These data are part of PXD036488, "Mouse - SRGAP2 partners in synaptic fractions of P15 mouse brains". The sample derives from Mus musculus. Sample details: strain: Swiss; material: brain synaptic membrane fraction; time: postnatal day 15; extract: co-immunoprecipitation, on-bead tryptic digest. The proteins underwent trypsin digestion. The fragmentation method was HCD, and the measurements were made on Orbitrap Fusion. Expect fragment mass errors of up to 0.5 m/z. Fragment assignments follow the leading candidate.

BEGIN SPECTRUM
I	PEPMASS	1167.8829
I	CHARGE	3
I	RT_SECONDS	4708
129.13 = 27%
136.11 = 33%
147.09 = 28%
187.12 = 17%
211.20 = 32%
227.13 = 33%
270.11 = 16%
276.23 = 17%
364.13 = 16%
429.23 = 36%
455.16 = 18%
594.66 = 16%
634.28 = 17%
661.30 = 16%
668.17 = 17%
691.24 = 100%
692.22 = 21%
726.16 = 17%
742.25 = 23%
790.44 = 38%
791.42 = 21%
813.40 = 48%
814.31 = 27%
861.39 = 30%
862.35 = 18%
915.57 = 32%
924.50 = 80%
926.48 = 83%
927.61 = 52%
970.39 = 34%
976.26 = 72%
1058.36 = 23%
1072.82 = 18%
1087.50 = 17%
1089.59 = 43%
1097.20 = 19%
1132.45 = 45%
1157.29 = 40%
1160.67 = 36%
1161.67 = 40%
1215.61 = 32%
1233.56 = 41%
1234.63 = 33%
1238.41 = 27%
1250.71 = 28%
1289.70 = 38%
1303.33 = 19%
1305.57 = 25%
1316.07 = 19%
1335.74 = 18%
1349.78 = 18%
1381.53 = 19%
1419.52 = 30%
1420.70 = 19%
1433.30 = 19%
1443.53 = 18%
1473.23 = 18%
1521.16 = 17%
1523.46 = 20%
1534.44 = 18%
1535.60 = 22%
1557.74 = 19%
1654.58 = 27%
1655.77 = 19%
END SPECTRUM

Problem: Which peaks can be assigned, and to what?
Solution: y(1) = 147.09, y(2) = 276.23, y(6) = 634.28, y(7) = 691.24, y(8) = 790.44, y(9) = 861.39, y(10) = 976.26, y(12) = 1132.45, y(13) = 1233.56, y(15) = 1419.52, y(19)²⁺ = 924.50, b(4) = 455.16, b(7) = 742.25, b(8) = 813.40, b(9) = 926.48, b(10) = 1089.59, b(11) = 1160.67, b(12) = 1289.70, y(1)-H2O = 129.13, y(11)-NH3 = 1058.36, imm(Y) = 136.11, y(7)+i = 692.22, y(8)+i = 791.42, b(8)+i = 814.31, y(9)+i = 862.35, b(9)+i = 927.61, y(13)+i = 1234.63, y(15)+i = 1420.70

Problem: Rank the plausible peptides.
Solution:
  KNVLSSLAIYAEYSDPESDGETGVDAVGGATEEK: near certain

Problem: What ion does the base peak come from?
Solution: At m/z 691.24: y(7), corresponding to the last 7 residues (GGATEEK), charge 1+.

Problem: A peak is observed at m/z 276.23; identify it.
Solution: The signal at m/z 276.23 is annotated y(2): the last 2 residues (EK), charge 1+.

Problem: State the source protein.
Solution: SAP30-binding protein (Sap30bp, Q02614), residues 5 to 38.

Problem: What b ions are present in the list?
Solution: b4, b7, b8, b9, b10, b11 and b12.